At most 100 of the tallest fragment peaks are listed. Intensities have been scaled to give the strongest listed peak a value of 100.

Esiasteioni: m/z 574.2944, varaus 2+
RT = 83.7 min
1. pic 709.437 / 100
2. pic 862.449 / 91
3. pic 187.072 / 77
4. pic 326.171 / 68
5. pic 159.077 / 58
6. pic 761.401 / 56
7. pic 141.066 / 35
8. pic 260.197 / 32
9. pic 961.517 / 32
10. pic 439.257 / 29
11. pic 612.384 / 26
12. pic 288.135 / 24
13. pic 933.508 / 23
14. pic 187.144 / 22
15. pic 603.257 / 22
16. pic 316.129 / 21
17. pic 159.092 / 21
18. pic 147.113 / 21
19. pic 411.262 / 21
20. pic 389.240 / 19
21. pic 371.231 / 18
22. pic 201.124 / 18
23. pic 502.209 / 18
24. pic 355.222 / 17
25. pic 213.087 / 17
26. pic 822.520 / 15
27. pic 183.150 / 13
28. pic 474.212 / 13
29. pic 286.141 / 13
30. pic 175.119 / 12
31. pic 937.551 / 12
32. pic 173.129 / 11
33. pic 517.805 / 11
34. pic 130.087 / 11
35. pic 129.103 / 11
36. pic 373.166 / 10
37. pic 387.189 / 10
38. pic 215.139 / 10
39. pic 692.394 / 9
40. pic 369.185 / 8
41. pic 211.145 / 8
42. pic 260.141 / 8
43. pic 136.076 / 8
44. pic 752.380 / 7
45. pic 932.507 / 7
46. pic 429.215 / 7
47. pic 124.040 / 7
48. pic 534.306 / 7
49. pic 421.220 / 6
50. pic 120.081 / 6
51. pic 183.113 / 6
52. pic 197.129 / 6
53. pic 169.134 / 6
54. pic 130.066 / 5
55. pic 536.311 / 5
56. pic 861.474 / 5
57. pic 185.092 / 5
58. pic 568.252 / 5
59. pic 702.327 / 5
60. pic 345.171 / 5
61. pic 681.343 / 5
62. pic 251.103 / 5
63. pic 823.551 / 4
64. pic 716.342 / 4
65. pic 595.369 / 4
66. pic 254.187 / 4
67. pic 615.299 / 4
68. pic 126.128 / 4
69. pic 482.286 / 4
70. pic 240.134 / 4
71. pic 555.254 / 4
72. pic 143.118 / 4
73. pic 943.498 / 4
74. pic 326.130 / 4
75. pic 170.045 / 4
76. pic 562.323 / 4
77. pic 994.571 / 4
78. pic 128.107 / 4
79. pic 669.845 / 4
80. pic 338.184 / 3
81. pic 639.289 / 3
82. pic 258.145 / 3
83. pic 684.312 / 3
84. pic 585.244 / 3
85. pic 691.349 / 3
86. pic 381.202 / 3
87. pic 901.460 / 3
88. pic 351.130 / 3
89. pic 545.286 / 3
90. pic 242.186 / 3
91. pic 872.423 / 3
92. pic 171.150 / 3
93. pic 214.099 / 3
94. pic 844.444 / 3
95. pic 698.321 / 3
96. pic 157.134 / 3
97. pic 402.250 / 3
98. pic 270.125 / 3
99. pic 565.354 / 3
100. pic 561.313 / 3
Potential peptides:
  GEVTWWEIK, probability 0.99
Modified residues: none
Chemical formula: C55H78N12O15
Precursor mass error: +2.9 ppm
Matched intensity: 42%
Bond coverage: 6 of 8
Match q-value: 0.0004
Measured neutral mass: 1146.574 Da
Order not shown by the fragments: G1-E2
Interpreted peaks:
| m/z | ion |
|---|---|
| 862.449 | y6 |
| 187.072 | b2 |
| 159.077 | a2 |
| 761.401 | y5 |
| 260.197 | y2 |
| 961.517 | y7 |
| 603.257 | int. TWWE |
| 159.092 | W immonium |
| 147.113 | y1 |
| 389.240 | y3 |
| 371.231 | y3-H2O |
| 502.209 | int. WWE |
| 474.212 | int. TWW |
| 286.141 | b3 |
| 130.087 | y1-NH3 |
| 129.103 | y1-H2O |
| 387.189 | b4 |
| 429.215 | int. WEI |
| 555.254 | b5-H2O |
| 943.498 | y7-H2O |
| 258.145 | a3 |
| 381.202 | y5++ |
| 242.186 | y2-H2O |
| 844.444 | y6-H2O |

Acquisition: The sample was obtained from Moorella thermoacetica ATCC 39073. Proteins were subjected to digestion with trypsin. Acquisition: HCD on Orbitrap Fusion Lumos.